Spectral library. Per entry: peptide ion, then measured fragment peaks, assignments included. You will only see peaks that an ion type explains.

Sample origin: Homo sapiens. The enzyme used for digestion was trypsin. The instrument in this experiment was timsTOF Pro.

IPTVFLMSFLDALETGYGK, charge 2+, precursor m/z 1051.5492
219.080; 15 int(MS),
294.185; 13 b(3)-H2O,
312.192; 13 b(3),
393.254; 28 b(4)-H2O,
411.263; 19 b(4),
424.219; 32 y(4),
461.280; 23 int(TVFL),
525.271; 77 y(5),
530.338; 50 a(5),
540.316; 16 b(5)-H2O,
558.332; 100 b(5),
643.420; 30 a(6),
654.312; 22 y(6),
671.412; 62 b(6),
689.373; 39 int(PTVFLM),
802.465; 24 b(7),
838.438; 25 y(8),
953.455; 16 y(9),
995.011; 37 y(18)++,
1018.547; 30 b(9)-H2O,
1042.533; 14 parent-H2O++,
1043.051; 32 parent-NH3++,
1066.560; 21 y(10),
1213.605; 19 y(11),
1300.644; 58 y(12),
1431.695; 28 y(13)
P(correct): 99%

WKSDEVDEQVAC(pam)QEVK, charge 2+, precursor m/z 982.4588
298.159; 19 b(2)-NH3,
315.184; 69 b(2),
432.153; 35 int(C(pam)QE),
495.213; 17 b(8)++,
629.253; 18 b(5)-NH3,
646.279; 25 b(5),
677.323; 68 y(5),
745.353; 49 b(6),
748.364; 52 y(6),
847.432; 61 y(7),
860.376; 100 b(7),
973.437; 27 parent-H2O++,
973.943; 85 parent-NH3++,
1216.536; 61 b(10),
1287.571; 18 b(11),
1649.727; 18 y(14)
P(correct): 99%

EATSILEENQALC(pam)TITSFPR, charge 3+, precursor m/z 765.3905
272.176; 23 y(2),
314.146; 11 int(NQA),
371.163; 15 b(4)-H2O,
419.239; 13 y(3),
484.240; 14 b(5)-H2O,
498.248; 13 y(8)++,
502.252; 33 b(5),
506.277; 36 y(4),
607.322; 100 y(5),
615.329; 12 b(6),
720.411; 42 y(6),
821.449; 39 y(7),
995.496; 81 y(8),
1108.574; 14 y(9),
1179.633; 13 y(10),
1186.546; 10 b(11)
P(correct): 99%